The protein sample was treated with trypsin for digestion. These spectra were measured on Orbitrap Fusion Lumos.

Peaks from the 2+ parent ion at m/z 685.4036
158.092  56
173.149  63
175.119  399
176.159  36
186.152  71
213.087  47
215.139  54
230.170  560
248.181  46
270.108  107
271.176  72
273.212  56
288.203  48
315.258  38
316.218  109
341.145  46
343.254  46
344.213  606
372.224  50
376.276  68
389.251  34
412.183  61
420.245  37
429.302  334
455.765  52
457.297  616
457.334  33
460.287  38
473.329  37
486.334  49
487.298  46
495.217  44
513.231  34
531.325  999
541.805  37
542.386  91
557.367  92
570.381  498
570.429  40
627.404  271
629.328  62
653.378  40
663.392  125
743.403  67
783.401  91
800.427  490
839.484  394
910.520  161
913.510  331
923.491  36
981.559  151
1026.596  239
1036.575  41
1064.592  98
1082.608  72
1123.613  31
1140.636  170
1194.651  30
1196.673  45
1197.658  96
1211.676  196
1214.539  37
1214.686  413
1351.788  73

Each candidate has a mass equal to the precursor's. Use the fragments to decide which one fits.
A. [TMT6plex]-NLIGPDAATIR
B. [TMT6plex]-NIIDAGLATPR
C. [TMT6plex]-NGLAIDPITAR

Option A, [TMT6plex]-NLIGPDAATIR. How many b and y ions does each candidate match? 17 for A, 7 for B and 5 for C.

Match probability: 0.99
Fragment ions: 175.119 [y1] | 288.203 [y2] | 389.251 [y3] | 460.287 [y4] | 531.325 [y5] | 743.403 [y7] | 800.427 [y8] | 913.510 [y9] | 1026.596 [y10] | 344.213 [b1] | 457.297 [b2] | 570.381 [b3] | 627.404 [b4] | 839.484 [b6] | 910.520 [b7] | 981.559 [b8] | 1082.608 [b9] | 158.092 [y1-NH3] | 271.176 [y2-NH3] | 372.224 [y3-NH3] | 629.328 [y6-NH3] | 783.401 [y8-NH3] | 1064.592 [b9-H2O] | 316.218 [a1] | 429.302 [a2] | 542.386 [a3] | 213.087 [internal-PD] | 215.139 [internal-TI] | 270.108 [internal-GPD] | 341.145 [internal-GPDA] | 230.170 [tag ion]